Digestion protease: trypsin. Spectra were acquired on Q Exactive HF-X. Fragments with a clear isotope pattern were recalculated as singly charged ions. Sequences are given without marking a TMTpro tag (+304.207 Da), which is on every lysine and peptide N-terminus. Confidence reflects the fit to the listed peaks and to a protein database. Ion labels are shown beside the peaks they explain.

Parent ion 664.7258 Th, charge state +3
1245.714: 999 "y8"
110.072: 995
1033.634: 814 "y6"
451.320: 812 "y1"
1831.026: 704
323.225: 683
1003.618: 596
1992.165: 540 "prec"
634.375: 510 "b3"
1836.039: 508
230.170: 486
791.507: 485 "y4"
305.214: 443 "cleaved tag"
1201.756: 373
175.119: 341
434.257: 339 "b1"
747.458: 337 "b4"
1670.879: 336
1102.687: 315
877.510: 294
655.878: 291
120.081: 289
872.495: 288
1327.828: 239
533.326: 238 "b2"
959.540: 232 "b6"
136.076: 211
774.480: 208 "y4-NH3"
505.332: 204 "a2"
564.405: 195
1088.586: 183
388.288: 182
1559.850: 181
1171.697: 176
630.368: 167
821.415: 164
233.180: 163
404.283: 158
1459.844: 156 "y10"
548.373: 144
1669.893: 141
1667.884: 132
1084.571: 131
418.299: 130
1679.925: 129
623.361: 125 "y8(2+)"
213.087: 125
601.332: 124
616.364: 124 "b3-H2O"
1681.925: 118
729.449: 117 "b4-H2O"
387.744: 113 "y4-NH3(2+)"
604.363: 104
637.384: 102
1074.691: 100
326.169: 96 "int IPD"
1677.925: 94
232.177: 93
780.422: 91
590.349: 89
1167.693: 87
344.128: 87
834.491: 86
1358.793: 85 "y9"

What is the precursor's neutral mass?
1991.156 Da; that is (m/z − 1.00728) times 3.

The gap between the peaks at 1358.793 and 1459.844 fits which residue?
The difference is 101.051, which corresponds to threonine (T), residue mass 101.048.

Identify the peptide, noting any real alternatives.
EVTIPDLEPSRK
Estimated probability: 99%